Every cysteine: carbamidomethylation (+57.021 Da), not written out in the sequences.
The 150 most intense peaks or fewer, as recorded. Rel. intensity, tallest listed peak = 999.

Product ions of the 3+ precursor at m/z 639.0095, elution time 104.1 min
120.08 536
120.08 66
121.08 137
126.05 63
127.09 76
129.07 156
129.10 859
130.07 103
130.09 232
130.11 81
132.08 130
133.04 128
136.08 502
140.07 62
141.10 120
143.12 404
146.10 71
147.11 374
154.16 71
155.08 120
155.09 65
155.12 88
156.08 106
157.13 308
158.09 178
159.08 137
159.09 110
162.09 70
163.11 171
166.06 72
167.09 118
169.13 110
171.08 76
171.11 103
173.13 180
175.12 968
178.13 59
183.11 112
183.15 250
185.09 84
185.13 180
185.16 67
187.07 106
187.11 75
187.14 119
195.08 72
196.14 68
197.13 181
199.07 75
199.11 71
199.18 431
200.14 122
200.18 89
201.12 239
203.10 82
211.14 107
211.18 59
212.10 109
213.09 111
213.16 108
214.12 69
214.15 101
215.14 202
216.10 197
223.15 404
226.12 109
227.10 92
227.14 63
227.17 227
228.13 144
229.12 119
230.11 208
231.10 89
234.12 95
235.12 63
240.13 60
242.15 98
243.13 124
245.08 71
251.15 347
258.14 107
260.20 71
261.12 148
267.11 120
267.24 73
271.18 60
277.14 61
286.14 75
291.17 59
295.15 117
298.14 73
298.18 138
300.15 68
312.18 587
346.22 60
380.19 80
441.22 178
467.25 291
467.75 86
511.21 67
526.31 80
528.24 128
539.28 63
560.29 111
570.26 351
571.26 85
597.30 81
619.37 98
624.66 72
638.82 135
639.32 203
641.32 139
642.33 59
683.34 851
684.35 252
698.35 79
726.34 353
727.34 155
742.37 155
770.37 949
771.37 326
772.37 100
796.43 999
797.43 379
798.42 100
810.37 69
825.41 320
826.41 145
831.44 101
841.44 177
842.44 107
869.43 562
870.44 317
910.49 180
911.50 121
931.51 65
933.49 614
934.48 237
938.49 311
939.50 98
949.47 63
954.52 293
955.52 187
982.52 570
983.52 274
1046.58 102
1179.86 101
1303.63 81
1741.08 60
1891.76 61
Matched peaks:
mz,ion
175.12,y1+
312.18,y2+
441.22,y3+
570.26,y4+
683.34,y5+
796.43,y6+
933.49,y7+
467.25,y7++
1046.58,y8+
528.24,b4+
641.32,b5+
770.37,b6+
869.43,b7+
982.52,b8+
560.29,b9++
158.09,y1-NH3+
295.15,y2-NH3+
511.21,b4-NH3+
742.37,a6+
841.44,a7+
954.52,a8+
467.75,y7++ iso1
571.26,y4+ iso1
642.33,b5+ iso1
684.35,y5+ iso1
771.37,b6+ iso1
772.37,b6+ iso2
797.43,y6+ iso1
842.44,a7+ iso1
870.44,b7+ iso1
934.48,y7+ iso1
955.52,a8+ iso1
983.52,b8+ iso1
Likeliest peptide: [+26.0157]-TRDELEVIHLIEEHR 50%
Observed mass: 1914.007 Da

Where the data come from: The sample was prepared from Homo sapiens. Experimental condition: strain: OCI-AML5; material: cells. Digested with trypsin. Spectra were acquired by HCD fragmentation; the instrument was Q Exactive HF.